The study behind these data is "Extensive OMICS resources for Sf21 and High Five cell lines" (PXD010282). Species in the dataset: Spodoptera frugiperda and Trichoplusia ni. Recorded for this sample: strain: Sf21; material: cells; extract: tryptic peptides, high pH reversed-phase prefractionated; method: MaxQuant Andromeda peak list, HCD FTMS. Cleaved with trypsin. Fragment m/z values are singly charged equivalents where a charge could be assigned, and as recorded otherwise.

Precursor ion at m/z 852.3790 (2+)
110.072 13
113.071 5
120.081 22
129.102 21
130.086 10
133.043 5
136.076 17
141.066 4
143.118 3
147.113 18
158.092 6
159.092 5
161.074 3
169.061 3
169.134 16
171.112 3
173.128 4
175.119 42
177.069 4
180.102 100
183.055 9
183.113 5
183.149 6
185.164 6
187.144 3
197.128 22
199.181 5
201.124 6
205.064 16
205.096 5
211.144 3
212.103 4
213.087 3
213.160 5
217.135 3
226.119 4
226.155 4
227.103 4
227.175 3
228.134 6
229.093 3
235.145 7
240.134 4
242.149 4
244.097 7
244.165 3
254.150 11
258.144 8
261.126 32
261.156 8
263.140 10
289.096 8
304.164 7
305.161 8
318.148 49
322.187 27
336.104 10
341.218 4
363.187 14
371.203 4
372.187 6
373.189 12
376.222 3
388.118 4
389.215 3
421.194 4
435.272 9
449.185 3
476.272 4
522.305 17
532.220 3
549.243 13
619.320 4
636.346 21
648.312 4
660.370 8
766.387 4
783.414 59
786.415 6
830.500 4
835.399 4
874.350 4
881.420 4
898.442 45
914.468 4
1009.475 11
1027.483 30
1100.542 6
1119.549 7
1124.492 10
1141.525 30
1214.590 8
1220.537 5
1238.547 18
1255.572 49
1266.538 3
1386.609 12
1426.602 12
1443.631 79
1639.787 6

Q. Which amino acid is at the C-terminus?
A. Arginine, R.

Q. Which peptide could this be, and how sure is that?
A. IM[Oxidation]GMNNEDFNSIFR
Assignment confidence: 99%

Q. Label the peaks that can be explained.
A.
m/z 175.119: y1 +R
m/z 322.187: y2 +F
m/z 435.272: y3 +I
m/z 522.305: y4 +S
m/z 636.346: y5 +N
m/z 783.414: y6 +F
m/z 898.442: y7 +D
m/z 1027.483: y8 +E
m/z 1141.525: y9 +N
m/z 1255.572: y10 +N
m/z 1386.609: y11 +M
m/z 1443.631: y12 +G
m/z 261.126: b2 +IM[Oxidation]
m/z 318.148: b3 +G
m/z 449.185: b4 +M
m/z 158.092: y1-NH3
m/z 305.161: y2-NH3
m/z 619.320: y5-NH3
m/z 766.387: y6-NH3
m/z 881.420: y7-NH3
m/z 1009.475: y8-H2O
m/z 1124.492: y9-NH3
m/z 1238.547: y10-NH3
m/z 1426.602: y12-NH3
m/z 197.128: b2-CH4SO
m/z 254.150: b3-CH4SO
m/z 421.194: a4
m/z 173.128: int. SI-CO
m/z 177.069: int. M[Oxidation]G-CO
m/z 183.113: int. SI-H2O
m/z 201.124: int. SI
m/z 205.064: int. M[Oxidation]G
m/z 229.093: int. NN
m/z 336.104: int. M[Oxidation]GM
m/z 120.081: immonium F

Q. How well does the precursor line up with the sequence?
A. Taking 852.3794 as the calculated m/z, the error equals -0.5 ppm.

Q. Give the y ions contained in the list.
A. y1, y2, y3, y4, y5, y6, y7, y8, y9, y10, y11 and y12.

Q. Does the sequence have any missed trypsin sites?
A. Missed sites: 0.

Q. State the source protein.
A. LOW QUALITY PROTEIN: myosin heavy chain, non-muscle (LOC118264677, A0A9R0E7Q1, Spodoptera frugiperda), residues 340 to 353 (other genes whose proteins hold it: 2).